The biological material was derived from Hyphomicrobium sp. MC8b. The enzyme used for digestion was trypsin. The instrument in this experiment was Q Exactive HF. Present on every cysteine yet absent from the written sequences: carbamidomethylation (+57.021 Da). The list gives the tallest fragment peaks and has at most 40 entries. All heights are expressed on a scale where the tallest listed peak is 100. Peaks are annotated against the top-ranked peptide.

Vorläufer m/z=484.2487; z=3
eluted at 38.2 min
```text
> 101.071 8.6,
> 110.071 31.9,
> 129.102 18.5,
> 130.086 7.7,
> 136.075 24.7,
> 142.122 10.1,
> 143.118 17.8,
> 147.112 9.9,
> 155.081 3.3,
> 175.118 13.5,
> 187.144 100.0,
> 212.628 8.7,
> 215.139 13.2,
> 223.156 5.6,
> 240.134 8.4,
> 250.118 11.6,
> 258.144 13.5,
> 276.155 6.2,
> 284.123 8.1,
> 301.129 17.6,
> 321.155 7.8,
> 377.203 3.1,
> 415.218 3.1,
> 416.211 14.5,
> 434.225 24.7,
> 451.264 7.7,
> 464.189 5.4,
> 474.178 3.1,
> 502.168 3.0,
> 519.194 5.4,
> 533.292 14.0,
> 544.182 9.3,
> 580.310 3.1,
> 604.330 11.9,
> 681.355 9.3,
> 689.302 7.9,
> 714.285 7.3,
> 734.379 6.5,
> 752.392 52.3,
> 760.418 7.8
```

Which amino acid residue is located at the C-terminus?
K, that is, lysine.

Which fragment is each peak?
147.112 = y1 +K, 276.155 = y2 +E, 377.203 = y3 +T, 434.225 = y4 +G, 533.292 = y5 +V, 604.330 = y6 +A, 760.418 = y8 +GV, 129.102 = y1-H2O, 130.086 = y1-NH3, 258.144 = y2-H2O, 416.211 = y4-H2O, 250.118 = a2, 464.189 = int(YYH), 110.071 = imm. H, 136.075 = imm. Y

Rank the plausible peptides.
  NYYHIGVAVGTEK: almost certain, 99%
Another precursor seems to contribute: TIATEIYR, charge 2, m/z 483.77; its peaks: 175.118 = y1, 215.139 = b2, 451.264 = y3, 580.310 = y4, 681.355 = y5, 752.392 = y6